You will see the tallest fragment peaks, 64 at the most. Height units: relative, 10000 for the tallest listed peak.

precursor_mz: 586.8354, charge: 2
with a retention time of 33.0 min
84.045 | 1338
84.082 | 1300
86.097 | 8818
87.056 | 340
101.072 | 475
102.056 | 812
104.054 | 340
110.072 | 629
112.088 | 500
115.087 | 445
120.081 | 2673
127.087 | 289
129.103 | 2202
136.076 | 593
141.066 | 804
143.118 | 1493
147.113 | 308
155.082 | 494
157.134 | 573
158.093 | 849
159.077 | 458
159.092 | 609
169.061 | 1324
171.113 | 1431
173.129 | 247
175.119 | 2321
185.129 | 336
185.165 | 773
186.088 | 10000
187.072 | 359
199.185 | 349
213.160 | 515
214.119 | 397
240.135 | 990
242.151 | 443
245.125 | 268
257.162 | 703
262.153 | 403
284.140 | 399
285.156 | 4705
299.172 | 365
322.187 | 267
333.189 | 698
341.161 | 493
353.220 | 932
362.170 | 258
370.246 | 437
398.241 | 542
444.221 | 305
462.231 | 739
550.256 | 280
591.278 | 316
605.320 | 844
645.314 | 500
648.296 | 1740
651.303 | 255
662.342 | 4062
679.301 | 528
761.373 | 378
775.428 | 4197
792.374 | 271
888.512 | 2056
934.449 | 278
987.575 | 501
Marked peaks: 186.088 -> b2, 86.097 -> imm L/I, 285.156 -> b3, 775.428 -> y6, 662.342 -> y5, 120.081 -> imm F, 175.119 -> y1, 888.512 -> y7, 143.118 -> LG-CO internal, 171.113 -> LG internal, 169.061 -> b2-NH3, 158.093 -> a2, 605.320 -> y4, 185.165 -> VI-CO internal, 257.162 -> a3, 159.092 -> imm W, 398.241 -> b4, 213.160 -> VI internal, 987.575 -> y8, 112.088 -> imm R-NH3, 645.314 -> y5-NH3, 155.082 -> GP internal, 341.161 -> GPW internal, 370.246 -> a4, 284.140 -> PW internal, 214.119 -> NV internal, 87.056 -> imm N, 127.087 -> GP-CO internal, 322.187 -> y2
Best match: ANVILGPWFR, firm
Modified residues: none; Theoretical neutral mass: 1171.6502 Da; Precursor error: +5.1 ppm; Matched intensity: 71%; Bond coverage: 7 of 9; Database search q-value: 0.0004; Neutral mass: 1171.656 Da; Residues the ladder does not order: A1-N2, P7-W8

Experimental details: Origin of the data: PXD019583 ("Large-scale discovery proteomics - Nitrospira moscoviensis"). The sample derives from Nitrospira moscoviensis. Recorded for this sample: strain: M-1; genome: NZ_CP011801.1; material: cells; medium: NOB mineral salts medium with nitrite; setting: membrane bioreactor, steady state; extract: membrane protein fraction (DDM solubilised). Protease for the digest: trypsin. What were the spectra measured on? Q Exactive.